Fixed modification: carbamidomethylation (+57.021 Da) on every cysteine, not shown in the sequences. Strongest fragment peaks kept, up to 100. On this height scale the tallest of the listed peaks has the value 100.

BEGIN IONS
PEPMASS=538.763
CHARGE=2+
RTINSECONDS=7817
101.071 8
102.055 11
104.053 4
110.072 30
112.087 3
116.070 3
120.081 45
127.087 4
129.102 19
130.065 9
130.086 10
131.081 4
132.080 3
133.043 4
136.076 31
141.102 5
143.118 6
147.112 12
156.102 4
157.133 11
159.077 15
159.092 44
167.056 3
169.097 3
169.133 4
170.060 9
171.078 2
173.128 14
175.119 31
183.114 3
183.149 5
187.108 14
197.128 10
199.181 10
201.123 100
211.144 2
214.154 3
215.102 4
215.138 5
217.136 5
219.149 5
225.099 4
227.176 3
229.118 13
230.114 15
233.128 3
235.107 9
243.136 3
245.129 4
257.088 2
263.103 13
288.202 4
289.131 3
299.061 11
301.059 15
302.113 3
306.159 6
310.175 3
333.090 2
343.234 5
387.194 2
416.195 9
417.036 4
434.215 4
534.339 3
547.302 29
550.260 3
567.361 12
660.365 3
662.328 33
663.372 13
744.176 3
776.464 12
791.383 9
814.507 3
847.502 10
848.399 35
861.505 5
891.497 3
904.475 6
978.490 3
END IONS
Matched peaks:
175.119 → y1 +R
306.159 → y2 +M
434.215 → y3 +Q
547.302 → y4 +I
662.328 → y5 +D
848.399 → y6 +W
229.118 → b2 +DI
289.131 → y2-NH3
416.195 → y6-NH3 2+
201.123 → a2
101.071 → imm(Q)
104.053 → imm(M)
112.087 → imm(R-NH3)
159.092 → imm(W)
ID: DIWDIQMR
How sure: very strong
Close rivals: nothing close
Mods: none
Chemical formula: C47H73N13O14S
Calculated mass: 1075.5121 Da
From protein: Guanylate-binding protein 2 (GBP2, P32456)
Protein positions: 573-580
Organism: Homo sapiens

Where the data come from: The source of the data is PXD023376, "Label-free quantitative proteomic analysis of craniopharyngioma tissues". Sample from Homo sapiens. Sample details: material: tumor tissue; clinical group: adamantinomatous craniopharyngioma. Protease: trypsin. Instrument and fragmentation method: Q Exactive Plus, HCD.